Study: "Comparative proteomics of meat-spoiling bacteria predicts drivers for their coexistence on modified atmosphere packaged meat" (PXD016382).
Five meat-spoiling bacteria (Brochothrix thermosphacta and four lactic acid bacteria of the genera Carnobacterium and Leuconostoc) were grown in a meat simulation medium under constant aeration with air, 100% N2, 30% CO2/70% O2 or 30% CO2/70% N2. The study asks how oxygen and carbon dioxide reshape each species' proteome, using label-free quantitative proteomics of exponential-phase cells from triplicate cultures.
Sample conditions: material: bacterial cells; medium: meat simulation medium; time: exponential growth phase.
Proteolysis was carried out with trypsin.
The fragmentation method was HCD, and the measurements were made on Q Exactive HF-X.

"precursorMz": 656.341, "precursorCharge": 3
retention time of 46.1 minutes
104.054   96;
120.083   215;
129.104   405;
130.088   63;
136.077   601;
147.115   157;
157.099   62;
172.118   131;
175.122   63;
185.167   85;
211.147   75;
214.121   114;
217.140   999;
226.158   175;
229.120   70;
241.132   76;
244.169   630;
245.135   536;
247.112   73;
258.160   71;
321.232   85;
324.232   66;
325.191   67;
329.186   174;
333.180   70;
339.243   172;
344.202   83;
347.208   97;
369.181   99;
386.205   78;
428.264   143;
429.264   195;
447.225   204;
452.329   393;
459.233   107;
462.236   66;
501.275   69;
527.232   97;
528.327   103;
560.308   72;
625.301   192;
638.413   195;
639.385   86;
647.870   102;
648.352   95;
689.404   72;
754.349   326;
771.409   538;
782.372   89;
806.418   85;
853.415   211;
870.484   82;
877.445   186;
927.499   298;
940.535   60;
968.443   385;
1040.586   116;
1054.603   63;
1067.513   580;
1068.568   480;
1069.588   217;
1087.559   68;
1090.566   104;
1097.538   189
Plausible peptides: {"DKTGVFTGAYGVNPINGEK": 0.99}
Mods: none; Chemical formula: C87H135N23O29; Calculated monoisotopic mass: 1965.9796 Da; Share of listed intensity explained: 31%; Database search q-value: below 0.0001; Source protein: Leucine--tRNA ligase (leuS, A0AB35FZN8); Protein's organism: Leuconostoc gelidum
Fragment matches:
mz,ion
147.115,y1
333.180,y3
447.225,y4
560.308,y5
329.186,y6²⁺
771.409,y7
386.205,y7²⁺
870.484,y8
927.499,y9
1090.566,y10
501.275,b5
648.352,b6
806.418,b8
877.445,b9
1097.538,b11
129.104,y1-H2O
130.088,y1-NH3
325.191,internal NPI
120.083,F immonium
136.077,Y immonium
Further peaks fit a co-eluting peptide: MIVDVEYDATR, charge 2, m/z 656.32; its peaks: y1 175.122, b2 245.135, b3 344.202, y3 347.208, b4 459.233, y4 462.236, y5 625.301, y6 754.349, y7 853.415, y8 968.443, y9 1067.513